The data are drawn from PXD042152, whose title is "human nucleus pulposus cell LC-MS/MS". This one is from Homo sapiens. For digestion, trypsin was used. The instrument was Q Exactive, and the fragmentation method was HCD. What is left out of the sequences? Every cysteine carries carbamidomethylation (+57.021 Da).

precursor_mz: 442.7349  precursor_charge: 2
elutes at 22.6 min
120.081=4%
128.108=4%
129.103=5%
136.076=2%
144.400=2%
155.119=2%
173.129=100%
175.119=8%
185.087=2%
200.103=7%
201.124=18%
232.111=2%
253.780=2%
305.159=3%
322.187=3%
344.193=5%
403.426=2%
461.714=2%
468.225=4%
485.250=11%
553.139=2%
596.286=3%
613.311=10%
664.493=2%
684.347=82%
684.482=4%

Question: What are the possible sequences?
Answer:
- TVAQYFR - very high, 99%

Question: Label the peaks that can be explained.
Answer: 175.119 [y1], 322.187 [y2], 485.250 [y3], 613.311 [y4], 684.347 [y5], 201.124 [b2], 305.159 [y2-NH3], 468.225 [y3-NH3], 596.286 [y4-NH3], 173.129 [a2], 200.103 [int. AQ], 120.081 [imm(F)], 136.076 [imm(Y)]

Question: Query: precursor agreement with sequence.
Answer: Theoretical m/z 442.7349; mass error +0.1 ppm.